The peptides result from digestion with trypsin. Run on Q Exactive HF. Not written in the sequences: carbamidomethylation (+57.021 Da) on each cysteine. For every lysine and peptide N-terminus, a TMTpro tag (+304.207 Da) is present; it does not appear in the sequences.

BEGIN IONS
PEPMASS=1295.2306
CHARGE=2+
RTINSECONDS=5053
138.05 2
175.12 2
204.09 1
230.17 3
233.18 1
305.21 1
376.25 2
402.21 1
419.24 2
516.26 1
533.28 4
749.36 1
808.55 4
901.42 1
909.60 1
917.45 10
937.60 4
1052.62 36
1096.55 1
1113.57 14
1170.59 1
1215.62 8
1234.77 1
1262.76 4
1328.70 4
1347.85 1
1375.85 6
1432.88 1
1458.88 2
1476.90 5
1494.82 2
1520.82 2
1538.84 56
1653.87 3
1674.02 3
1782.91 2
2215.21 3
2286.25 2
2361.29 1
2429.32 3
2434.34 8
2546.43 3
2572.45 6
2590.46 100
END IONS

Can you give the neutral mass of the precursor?
By the relation M = (m/z − 1.00728) × 2, M is 2588.447 Da.

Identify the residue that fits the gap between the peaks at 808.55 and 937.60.
The gap is 129.05, which matches glutamate (E), residue mass 129.04.

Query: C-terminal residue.
Arginine, i.e. R.

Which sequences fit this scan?
AKEDPLLTPVPASENPFR
Certainty: firm

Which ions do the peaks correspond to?
y1: 175.12
cleaved tag: 305.21
b1: 376.25
y3-NH3: 402.21
y3: 419.24
y4-NH3: 516.26
y4: 533.28
y6: 749.36
b2: 808.55
a3: 909.60
y8: 917.45
b3: 937.60
b4: 1052.62
y10-NH3: 1096.55
y10: 1113.57
a6: 1234.77
b6: 1262.76
a7: 1347.85
b7: 1375.85
b8-H2O: 1458.88
b8: 1476.90
y14-NH3: 1520.82

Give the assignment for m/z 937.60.
At m/z 937.60 the ion is b3, which denotes the first 3 residues (AKE), charge 1+.

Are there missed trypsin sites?
Yes: after K2 (1 in all).

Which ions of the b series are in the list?
b1, b2, b3, b4, b6, b7 and b8.

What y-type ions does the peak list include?
y1, y3, y4, y6, y8 and y10.